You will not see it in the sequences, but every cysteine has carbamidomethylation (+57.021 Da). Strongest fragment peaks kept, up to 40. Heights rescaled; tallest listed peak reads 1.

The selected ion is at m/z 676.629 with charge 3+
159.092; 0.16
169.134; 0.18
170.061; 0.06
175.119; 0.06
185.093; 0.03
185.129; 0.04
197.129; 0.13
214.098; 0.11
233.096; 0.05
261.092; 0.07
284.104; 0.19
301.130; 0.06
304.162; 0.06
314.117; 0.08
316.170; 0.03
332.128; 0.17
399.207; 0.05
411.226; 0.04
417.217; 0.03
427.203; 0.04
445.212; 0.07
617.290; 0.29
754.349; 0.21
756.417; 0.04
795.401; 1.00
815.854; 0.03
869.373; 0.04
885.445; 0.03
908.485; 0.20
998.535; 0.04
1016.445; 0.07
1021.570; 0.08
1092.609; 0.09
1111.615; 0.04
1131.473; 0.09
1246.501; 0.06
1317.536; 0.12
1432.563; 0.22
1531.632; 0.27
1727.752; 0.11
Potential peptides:
1) WNPVVDADDFDHPSEER	0.99
Elemental formula: C88H122N24O32; Theoretical neutral mass: 2026.8657 Da; Measured neutral mass: 2026.865 Da; Order taken from the database: W1-N2, P13-E15
Peaks accounted for: 175.119 = y(1)+; 304.162 = y(2)+; 617.290 = y(5)+; 754.349 = y(6)+; 869.373 = y(7)+; 1016.445 = y(8)+; 1131.473 = y(9)+; 1246.501 = y(10)+; 1317.536 = y(11)+; 1432.563 = y(12)+; 1531.632 = y(13)+; 815.854 = y(14)++; 1727.752 = y(15)+; 301.130 = b(2)+; 284.104 = b(2)-NH3+; 169.134 = internal PV-CO; 185.093 = internal PS; 197.129 = internal PV; 411.226 = internal PVVD; 159.092 = immonium W

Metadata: Sample from Streptomyces rimosus subsp. rimosus. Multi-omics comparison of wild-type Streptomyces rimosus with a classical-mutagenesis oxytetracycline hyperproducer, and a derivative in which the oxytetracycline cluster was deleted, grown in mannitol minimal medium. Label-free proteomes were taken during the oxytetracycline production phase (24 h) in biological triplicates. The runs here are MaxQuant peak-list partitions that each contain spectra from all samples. Sample details: material: cells. The peptides come from proteins digested with trypsin. Spectrometer: Q Exactive HF. Charge deconvolution was applied to those fragments whose charge was readable.